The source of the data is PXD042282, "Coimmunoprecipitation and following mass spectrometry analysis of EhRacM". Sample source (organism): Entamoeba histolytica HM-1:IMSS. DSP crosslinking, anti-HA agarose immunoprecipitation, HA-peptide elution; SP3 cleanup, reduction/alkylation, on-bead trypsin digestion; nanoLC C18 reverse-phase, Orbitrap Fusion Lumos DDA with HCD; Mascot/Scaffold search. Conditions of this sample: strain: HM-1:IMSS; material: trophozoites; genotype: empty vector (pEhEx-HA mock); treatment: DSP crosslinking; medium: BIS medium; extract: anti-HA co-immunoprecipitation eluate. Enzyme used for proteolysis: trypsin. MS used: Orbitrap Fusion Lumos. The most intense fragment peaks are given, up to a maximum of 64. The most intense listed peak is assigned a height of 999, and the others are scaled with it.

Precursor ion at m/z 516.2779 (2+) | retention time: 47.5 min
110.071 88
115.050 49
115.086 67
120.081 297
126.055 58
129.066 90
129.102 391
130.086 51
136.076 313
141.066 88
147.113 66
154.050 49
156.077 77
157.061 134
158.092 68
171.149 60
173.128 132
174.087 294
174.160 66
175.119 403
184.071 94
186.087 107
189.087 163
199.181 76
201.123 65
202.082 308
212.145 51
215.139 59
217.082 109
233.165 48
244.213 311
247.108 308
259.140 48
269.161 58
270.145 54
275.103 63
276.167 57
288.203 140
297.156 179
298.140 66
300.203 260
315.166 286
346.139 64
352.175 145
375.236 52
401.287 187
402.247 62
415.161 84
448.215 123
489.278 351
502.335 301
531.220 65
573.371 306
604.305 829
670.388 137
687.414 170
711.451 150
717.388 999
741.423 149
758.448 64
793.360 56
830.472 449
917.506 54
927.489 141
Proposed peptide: NSLIDNVTR (confidence 0.99)
PTMs: none | Error: +0.5 ppm | Share of listed intensity explained: 44% | Bonds covered: 8 of 8 | Residues whose order the peaks leave open: none
Annotation:
158.092,y1-NH3+
173.128,int SL-CO
174.087,a2+
175.119,y1+
184.071,b2-H2O+
201.123,int SL
202.082,b2+
259.140,y2-NH3+
276.167,y2+
297.156,b3-H2O+
298.140,b3-NH3+
315.166,b3+
375.236,y3+
489.278,y4+
604.305,y5+
717.388,y6+
830.472,y7+
917.506,y8+